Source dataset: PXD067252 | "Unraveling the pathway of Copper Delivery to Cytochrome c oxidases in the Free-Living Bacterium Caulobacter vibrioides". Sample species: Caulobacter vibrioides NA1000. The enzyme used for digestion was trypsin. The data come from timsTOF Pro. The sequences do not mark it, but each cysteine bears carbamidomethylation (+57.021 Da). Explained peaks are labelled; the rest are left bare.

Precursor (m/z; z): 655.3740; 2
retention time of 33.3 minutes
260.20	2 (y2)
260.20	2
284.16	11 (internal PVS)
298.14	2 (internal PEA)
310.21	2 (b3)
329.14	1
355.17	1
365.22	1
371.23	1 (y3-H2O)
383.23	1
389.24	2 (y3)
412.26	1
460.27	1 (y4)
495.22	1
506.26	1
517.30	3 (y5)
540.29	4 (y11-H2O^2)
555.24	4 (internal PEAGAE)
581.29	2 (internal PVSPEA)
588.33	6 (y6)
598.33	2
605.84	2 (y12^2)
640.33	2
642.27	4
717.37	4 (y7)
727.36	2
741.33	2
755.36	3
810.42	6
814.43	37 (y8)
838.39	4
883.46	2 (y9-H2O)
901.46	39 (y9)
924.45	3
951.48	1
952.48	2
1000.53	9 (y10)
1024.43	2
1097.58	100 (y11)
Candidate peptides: {"VLPVSPEAGAELK": "high"}
Elemental formula: C59H100N14O19
Theoretical neutral mass: 1308.7289 Da
Explained intensity: 85%
Bond coverage: 11 of 12
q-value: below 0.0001
Source protein: site-specific DNA-methyltransferase (adenine-specific) (CCNA_00869, A0A0H3C6H9)
Species: Caulobacter vibrioides
Neutral mass: 1308.733 Da
Residues whose order the peaks leave open: L12-K13